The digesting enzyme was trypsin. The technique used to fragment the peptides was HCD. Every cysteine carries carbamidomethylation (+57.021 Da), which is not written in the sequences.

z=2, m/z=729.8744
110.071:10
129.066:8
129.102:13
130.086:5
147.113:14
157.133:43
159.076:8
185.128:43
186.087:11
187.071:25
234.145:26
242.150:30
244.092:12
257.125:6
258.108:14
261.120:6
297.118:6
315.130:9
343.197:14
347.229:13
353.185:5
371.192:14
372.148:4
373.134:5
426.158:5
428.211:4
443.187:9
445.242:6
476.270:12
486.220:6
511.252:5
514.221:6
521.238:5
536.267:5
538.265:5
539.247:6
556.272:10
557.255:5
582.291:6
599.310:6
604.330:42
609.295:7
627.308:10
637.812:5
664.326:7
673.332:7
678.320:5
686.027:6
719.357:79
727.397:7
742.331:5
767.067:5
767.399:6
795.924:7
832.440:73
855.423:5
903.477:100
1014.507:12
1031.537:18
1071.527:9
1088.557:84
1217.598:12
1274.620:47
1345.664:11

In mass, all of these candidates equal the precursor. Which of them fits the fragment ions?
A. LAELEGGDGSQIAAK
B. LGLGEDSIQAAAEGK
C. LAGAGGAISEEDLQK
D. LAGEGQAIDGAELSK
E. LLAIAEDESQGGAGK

Result: D, LAGEGQAIDGAELSK. Compare the matched b and y ions: 6 for A, 3 for B, 9 for C, 22 for D and 3 for E.

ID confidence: 99%
Peaks accounted for:
mz,ion
129.07,internal AG
129.10,y1-H2O+
130.09,y1-NH3+
147.11,y1+
157.13,a2+
159.08,internal GE-CO
185.13,b2+
186.09,internal GQ
187.07,internal GE
234.15,y2+
242.15,b3+
244.09,internal GEG
257.13,internal GQA
258.11,internal AGE
297.12,internal EGQ-H2O
315.13,internal EGQ
343.20,a4+
347.23,y3+
353.19,b4-H2O+
371.19,b4+
372.15,internal GEGQ
373.13,internal DGAE
428.21,b5+
476.27,y4+
536.27,y11-NH3++
538.27,b6-H2O+
539.25,b6-NH3+
556.27,b6+
599.31,a7+
604.33,y6+
627.31,b7+
637.81,y13++
664.33,y14-H2O++
673.33,y14++
719.36,y7+
832.44,y8+
855.42,b9+
903.48,y9+
1014.51,y10-NH3+
1031.54,y10+
1071.53,y11-NH3+
1088.56,y11+
1217.60,y12+
1274.62,y13+
1345.66,y14+